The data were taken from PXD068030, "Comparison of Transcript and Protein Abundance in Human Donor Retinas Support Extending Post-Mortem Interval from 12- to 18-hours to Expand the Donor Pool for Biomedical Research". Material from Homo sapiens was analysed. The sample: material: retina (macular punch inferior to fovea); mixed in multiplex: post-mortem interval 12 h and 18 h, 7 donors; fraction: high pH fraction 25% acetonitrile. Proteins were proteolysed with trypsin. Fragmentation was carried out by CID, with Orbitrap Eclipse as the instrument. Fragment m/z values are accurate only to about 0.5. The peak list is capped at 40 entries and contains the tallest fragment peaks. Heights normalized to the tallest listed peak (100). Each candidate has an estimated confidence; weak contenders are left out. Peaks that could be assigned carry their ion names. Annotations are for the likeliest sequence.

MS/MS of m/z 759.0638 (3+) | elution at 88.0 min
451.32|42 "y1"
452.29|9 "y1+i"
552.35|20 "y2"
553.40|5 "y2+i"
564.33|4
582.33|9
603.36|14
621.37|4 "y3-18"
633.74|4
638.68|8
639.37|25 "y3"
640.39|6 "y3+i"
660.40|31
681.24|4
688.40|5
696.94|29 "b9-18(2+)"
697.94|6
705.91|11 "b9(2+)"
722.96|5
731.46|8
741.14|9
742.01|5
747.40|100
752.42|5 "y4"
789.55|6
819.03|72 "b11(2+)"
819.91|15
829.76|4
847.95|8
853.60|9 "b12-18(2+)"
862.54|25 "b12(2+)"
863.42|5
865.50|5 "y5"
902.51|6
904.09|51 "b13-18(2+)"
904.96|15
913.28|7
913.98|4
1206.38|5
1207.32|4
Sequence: (tmtpro)-C(cam)EADELDSWLLSTK(tmtpro), probability 90%
Mods: a TMTpro tag on the N-terminus, carbamidomethylation on C1 and a TMTpro tag on K14
Calculated monoisotopic mass: 2274.1699 Da
Precursor error: -0.1 ppm
Bonds covered: 5 of 13
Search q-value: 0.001
Precursor neutral mass: 2274.170 Da